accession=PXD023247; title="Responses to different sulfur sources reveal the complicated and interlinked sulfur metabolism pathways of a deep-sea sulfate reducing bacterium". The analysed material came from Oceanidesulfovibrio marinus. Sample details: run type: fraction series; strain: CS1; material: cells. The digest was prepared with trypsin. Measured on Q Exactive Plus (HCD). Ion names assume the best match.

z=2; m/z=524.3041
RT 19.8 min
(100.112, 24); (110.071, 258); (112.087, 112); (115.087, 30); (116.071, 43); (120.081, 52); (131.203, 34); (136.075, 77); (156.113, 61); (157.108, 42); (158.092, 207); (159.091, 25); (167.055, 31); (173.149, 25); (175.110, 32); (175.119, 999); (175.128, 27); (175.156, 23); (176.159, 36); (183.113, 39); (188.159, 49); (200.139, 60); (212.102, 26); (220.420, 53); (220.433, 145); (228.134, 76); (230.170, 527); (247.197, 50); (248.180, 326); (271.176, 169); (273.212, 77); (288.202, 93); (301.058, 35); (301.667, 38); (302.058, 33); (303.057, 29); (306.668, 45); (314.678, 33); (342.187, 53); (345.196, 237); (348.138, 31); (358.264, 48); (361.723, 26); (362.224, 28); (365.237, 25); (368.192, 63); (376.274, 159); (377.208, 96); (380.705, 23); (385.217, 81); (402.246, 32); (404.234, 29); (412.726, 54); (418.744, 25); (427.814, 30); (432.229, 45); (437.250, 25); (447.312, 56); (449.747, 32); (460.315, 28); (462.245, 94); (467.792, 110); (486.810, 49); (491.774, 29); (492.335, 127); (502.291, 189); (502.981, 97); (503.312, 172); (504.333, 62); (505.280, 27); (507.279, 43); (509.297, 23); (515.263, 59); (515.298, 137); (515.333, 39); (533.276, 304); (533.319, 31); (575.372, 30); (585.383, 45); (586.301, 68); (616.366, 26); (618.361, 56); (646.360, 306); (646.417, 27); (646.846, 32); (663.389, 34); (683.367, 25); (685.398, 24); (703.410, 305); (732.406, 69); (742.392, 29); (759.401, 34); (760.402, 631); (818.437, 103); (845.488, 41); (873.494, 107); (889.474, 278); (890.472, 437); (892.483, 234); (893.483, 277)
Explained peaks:
y1 175.119
b5 760.402
intact tag 230.170
b4 646.360
y6 703.410
b3 533.276
b1 345.196
y1-NH3 158.092
y2-NH3 271.176
p-H2O^2 515.298
imm R-NH3 112.087
b6 873.494
y2 288.202
y3-NH3 385.217
a5 732.406
b3-H2O 515.263
a4 618.361
b2 432.229
y1-H2O 157.108
a6 845.488
y4 515.333
y3 402.246
b5-H2O 742.392
a2 404.234
a3 505.280
y6-H2O 685.398
Rank 1: (tmt)-DSTLNIR
How sure: 99%
Modified residues: a TMT 6/10/11-plex tag on the N-terminus; Calculated monoisotopic mass: 1046.5923 Da; Share of listed intensity explained: 47%; Residues whose order the peaks leave open: none